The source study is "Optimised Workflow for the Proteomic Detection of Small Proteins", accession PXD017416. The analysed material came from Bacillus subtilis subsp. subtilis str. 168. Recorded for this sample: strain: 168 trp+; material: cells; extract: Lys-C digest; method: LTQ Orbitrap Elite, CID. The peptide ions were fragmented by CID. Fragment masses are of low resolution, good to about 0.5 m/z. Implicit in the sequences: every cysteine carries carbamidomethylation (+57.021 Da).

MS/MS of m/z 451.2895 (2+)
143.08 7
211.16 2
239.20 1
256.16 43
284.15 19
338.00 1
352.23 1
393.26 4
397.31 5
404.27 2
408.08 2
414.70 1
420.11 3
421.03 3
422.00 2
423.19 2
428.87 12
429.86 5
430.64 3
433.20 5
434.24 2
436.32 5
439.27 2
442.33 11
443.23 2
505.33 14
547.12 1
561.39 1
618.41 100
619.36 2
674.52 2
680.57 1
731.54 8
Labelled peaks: 256.16: a3, 284.15: b3, 397.31: b4, 404.27: y3, 442.33: p-H2O^2, 505.33: y4, 618.41: y5, 619.36: y5+i
Candidates: {"LIGLTKEK": 0.80, "LGILTKEK": 0.05}
The peaks leave doubt about the order of one residue pair.
Precursor neutral mass: 900.564 Da